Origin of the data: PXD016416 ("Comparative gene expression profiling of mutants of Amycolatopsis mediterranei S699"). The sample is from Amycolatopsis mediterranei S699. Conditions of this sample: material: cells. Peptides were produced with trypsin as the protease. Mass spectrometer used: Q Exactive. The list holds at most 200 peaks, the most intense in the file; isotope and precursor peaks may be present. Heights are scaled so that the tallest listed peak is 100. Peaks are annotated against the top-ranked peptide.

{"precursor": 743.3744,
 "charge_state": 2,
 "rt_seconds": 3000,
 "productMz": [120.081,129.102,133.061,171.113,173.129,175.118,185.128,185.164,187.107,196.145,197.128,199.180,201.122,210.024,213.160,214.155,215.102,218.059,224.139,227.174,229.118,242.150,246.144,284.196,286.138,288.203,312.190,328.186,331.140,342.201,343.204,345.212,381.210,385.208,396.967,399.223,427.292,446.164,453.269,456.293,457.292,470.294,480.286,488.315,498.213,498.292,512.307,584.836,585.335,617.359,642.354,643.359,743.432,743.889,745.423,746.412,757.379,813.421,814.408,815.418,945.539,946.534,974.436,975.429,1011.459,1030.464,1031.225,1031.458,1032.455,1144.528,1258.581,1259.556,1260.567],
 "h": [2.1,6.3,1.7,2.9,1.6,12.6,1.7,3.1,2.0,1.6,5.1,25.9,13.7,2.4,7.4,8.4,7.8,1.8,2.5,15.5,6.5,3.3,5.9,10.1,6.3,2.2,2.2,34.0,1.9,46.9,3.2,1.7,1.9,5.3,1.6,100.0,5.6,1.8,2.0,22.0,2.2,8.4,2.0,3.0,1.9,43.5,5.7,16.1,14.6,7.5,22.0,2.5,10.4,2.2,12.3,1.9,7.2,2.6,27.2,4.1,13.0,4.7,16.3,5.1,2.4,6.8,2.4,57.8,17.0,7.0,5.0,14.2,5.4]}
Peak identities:
ion	m/z
y(1) +R	175.118
y(2) +I	288.203
y(4) +PA	456.293
y(6) +GE	642.354
y(7) +N[Deamidated]	757.379
y(8) +G	814.408
y(9) +C[Carbamidomethyl]	974.436
y(10) +G	1031.458
y(11) +I	1144.528
y(12) +D	1259.556
b(2) +LL	227.174
b(3) +D	342.201
b(5) +IG	512.307
b(10)	1030.464
a(2)	199.180
internal IG	171.113
internal AI	185.128
internal LD-CO	201.122
internal GC[Carbamidomethyl]	218.059
internal LD	229.118
internal DIG	286.138
internal IGC[Carbamidomethyl]	331.140
internal LDIG	399.223
b(3) M+1	343.204
y(4) M+1	457.292
y(6) M+1	643.359
y(8) M+1	815.418
y(10) M+1	1032.455
y(12) M+1	1260.567
Ranked matches: {"LLDIGC[Carbamidomethyl]GN[Deamidated]GEPAIR": 0.99}
Mods: carbamidomethylation on C6 and deamidation on N8
Error: +3.3 ppm
Cleavages seen: 10 of 13
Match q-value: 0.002
Protein: 27-O-demethylrifamycin SV methyltransferase (RAM_03320, G0FUS0)
Residues: 63-76
Protein's organism: Amycolatopsis mediterranei
Residues the ladder does not order: G9-E10, P11-A12